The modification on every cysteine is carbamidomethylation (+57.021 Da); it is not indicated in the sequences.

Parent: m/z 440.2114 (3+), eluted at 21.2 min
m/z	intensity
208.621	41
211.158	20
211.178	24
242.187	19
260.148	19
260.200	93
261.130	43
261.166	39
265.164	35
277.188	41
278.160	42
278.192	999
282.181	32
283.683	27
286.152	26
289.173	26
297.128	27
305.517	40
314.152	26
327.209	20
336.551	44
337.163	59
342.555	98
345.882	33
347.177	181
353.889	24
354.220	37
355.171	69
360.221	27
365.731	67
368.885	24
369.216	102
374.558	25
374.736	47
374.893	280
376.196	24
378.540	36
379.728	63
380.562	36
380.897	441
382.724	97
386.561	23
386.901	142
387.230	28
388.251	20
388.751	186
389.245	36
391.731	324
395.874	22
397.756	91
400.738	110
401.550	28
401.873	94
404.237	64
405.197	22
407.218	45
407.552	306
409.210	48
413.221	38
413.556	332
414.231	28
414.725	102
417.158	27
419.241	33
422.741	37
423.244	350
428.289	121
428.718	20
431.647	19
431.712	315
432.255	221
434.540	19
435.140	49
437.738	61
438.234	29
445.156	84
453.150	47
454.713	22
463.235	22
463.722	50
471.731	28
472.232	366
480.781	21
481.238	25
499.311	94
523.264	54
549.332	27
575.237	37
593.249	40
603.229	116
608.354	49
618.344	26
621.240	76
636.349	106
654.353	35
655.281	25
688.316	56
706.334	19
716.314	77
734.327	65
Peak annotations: 260.148 is b2-18, 261.130 is b2-17, 261.166 is y2-17, 278.160 is b2, 278.192 is y2, 283.683 is y5-98^2, 347.177 is b3-98, 360.221 is b6-98^2, 388.751 is y7-98^2, 404.237 is y4-98, 407.552 is prec-98^3, 409.210 is b6^2, 417.158 is a3, 428.718 is b7-18^2, 434.540 is prec-17^3, 437.738 is y7^2, 445.156 is b3, 472.232 is b8-98^2, 655.281 is b5
Candidates:
1) DR[+6.0201]S[+79.9663]PIR[+6.0201]GS[+79.9663]PR[+6.0201] [very strong]
Calculated monoisotopic mass: 1317.6090 Da
Mass error: +2.6 ppm
Share of listed intensity explained: 31%
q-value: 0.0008
Protein: Nuclear receptor coactivator 5 (NCOA5, Q9HCD5)
Taxon: Homo sapiens
Order taken from the database: D1-R2, P4-I5, G7-S8, P9-R10

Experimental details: The specimen is from Homo sapiens. Recorded for this sample: strain: Jurkat (CD22BBz CAR clone) co-incubated with NALM6; material: cells; time: 15 min co-incubation; extract: phosphopeptides (TiO2 and Fe-NTA enrichment); fraction: high pH fraction 11. Protease used: trypsin. Run on Q Exactive HF-X, fragmented with HCD.